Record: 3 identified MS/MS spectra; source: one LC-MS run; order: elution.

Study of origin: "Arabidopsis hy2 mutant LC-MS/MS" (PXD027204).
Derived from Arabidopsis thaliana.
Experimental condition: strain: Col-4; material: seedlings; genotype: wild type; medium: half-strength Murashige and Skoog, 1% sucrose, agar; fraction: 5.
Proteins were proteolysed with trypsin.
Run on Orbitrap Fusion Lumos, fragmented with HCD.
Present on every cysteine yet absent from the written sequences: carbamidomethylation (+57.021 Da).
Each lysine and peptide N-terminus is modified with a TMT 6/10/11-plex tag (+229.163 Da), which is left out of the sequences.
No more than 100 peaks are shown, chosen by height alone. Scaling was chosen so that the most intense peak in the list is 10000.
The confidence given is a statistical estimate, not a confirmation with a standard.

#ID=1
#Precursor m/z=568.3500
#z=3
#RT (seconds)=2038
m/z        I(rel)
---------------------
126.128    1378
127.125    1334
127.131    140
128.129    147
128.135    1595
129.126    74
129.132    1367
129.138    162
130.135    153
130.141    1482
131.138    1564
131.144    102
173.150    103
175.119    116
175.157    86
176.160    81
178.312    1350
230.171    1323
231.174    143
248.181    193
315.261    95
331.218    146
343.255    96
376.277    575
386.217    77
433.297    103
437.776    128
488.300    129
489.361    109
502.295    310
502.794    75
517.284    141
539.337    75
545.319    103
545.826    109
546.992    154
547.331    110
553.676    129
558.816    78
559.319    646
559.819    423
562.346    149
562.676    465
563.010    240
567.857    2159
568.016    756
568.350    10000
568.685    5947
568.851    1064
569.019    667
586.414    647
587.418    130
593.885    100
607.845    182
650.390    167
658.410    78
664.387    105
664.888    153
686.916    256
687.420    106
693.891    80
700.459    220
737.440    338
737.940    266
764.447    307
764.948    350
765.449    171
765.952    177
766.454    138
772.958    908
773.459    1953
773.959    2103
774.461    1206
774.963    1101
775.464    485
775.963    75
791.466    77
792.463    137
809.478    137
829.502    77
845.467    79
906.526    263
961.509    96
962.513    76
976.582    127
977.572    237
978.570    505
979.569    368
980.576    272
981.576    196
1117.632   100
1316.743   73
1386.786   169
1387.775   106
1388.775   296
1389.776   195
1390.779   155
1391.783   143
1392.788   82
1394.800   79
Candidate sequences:
#1 TGEKENPLK | 99%
Modified residues: only the fixed ones
Share of listed intensity explained: 61%
Stretches of unproven order: none
Fragment ions: 568.350 [precursor^3], 568.685 [precursor^3+i], 128.135 [reporter], 131.138 [reporter], 130.141 [reporter], 126.128 [reporter], 129.132 [reporter], 127.125 [reporter], 230.171 [tag ion], 569.019 [precursor^3+2i], 586.414 [y3], 559.319 [b6^2], 376.277 [y1], 562.676 [precursor-NH3^3], 559.819 [b6^2+i], 502.295 [b5^2], 686.916 [y8^2], 563.010 [precursor-NH3^3+i], 700.459 [y4], 607.845 [b7^2], 129.138 [reporter], 130.135 [reporter], 664.888 [b8^2+i], 562.346 [precursor-H2O^3], 128.129 [reporter], 331.218 [b1], 231.174 [tag ion+i], 517.284 [b3], 127.131 [reporter], 587.418 [y3+i], 437.776 [b4^2], 489.361 [y2], 687.420 [y8^2+i], 664.387 [b8^2], 131.144 [reporter], 1117.632 [b6], 593.885 [y6^2], 658.410 [y7^2], 829.502 [y5], 502.794 [b5^2+i], 129.126 [reporter]

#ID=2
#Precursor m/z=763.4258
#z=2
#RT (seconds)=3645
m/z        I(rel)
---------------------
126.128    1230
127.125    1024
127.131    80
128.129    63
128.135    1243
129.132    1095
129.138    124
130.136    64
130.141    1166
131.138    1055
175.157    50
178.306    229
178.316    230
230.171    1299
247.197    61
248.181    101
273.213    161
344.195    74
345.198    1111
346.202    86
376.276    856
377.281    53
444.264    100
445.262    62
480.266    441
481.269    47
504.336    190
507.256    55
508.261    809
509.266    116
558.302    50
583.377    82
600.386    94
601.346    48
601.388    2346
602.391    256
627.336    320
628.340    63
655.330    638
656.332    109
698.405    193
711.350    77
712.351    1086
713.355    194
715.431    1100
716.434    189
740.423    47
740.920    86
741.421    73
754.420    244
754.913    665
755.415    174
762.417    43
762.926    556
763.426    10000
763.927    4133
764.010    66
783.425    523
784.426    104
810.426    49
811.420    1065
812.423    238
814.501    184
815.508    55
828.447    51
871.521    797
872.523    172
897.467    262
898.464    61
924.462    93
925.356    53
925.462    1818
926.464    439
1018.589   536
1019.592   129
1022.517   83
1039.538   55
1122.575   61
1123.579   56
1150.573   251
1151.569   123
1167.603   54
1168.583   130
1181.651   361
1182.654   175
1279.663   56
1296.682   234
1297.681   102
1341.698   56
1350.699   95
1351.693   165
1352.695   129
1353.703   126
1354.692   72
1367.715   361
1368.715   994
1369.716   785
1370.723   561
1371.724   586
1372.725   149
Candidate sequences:
#1 DYFGVNPQK | 99%
Modified residues: only the fixed ones
Share of listed intensity explained: 85%
Stretches of unproven order: none
Fragment ions: 763.426 [precursor^2], 763.927 [precursor^2+i], 601.388 [y3], 925.462 [b6], 230.171 [tag ion], 128.135 [reporter], 126.128 [reporter], 130.141 [reporter], 345.198 [b1], 715.431 [y4], 129.132 [reporter], 712.351 [b4], 811.420 [b5], 131.138 [reporter], 127.125 [reporter], 376.276 [y1], 508.261 [b2], 871.521 [y6], 754.913 [precursor-NH3^2], 655.330 [b3], 1018.589 [y7], 783.425 [a5], 480.266 [a2], 926.464 [b6+i], 1181.651 [y8], 627.336 [a3], 897.467 [a6], 602.391 [y3+i], 1150.573 [b8], 754.420 [precursor-H2O^2], 812.423 [b5+i], 713.355 [b4+i], 698.405 [y4-NH3], 504.336 [y2], 716.434 [y4+i], 814.501 [y5], 1182.654 [y8+i], 755.415 [precursor-NH3^2+i], 872.523 [y6+i], 1019.592 [y7+i], 129.138 [reporter], 1151.569 [b8+i], 509.266 [b2+i], 656.332 [b3+i], 784.426 [a5+i], 346.202 [b1+i], 1022.517 [b7], 583.377 [y3-H2O], 127.131 [reporter], 130.136 [reporter], 128.129 [reporter], 628.340 [a3+i], 898.464 [a6+i], 1122.575 [a8], 1123.579 [a8+i], 815.508 [y5+i], 377.281 [y1+i], 481.269 [a2+i]

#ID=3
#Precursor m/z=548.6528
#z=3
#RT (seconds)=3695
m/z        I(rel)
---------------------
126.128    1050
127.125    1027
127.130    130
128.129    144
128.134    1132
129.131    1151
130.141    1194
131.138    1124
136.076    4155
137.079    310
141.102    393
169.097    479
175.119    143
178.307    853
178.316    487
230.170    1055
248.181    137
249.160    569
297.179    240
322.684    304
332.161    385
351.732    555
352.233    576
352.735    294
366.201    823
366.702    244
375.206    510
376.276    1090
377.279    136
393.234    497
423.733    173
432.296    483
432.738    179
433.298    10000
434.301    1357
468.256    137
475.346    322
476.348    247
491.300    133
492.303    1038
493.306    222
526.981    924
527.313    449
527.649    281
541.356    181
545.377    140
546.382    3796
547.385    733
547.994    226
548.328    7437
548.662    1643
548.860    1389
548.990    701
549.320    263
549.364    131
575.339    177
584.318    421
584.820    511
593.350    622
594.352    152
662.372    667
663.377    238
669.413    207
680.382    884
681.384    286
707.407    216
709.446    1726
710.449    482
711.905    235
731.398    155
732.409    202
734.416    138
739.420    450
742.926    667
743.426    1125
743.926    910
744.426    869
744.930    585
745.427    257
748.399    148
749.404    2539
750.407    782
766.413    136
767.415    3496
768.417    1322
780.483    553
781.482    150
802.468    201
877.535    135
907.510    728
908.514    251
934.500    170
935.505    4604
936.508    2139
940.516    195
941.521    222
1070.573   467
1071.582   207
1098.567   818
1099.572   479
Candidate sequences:
#1 YVTSSPAYLGK | 99%
Modified residues: only the fixed ones
Share of listed intensity explained: 66%
Stretches of unproven order: none
Fragment ions: 433.298 [y2], 935.505 [b7], 136.076 [Imm-Y], 546.382 [y3], 767.415 [b5], 749.404 [b5-H2O], 936.508 [b7+i], 709.446 [y4], 434.301 [y2+i], 768.417 [b5+i], 130.141 [reporter], 129.131 [reporter], 128.134 [reporter], 131.138 [reporter], 376.276 [y1], 230.170 [tag ion], 126.128 [reporter], 492.303 [b2], 127.125 [reporter], 680.382 [b4], 1098.567 [b8], 750.407 [b5-H2O+i], 547.385 [y3+i], 907.510 [a7], 662.372 [b4-H2O], 593.350 [b3], 780.483 [y5], 393.234 [b1], 710.449 [y4+i], 1099.572 [b8+i], 169.097 [internal PA], 1070.573 [a8], 739.420 [a5], 141.102 [internal PA-CO], 332.161 [internal PAY], 137.079 [Imm-Y+i], 681.384 [b4+i], 908.514 [a7+i], 663.377 [b4-H2O+i], 493.306 [b2+i], 1071.582 [a8+i], 575.339 [b3-H2O], 594.352 [b3+i], 781.482 [y5+i], 128.129 [reporter], 377.279 [y1+i], 877.535 [y6], 127.130 [reporter]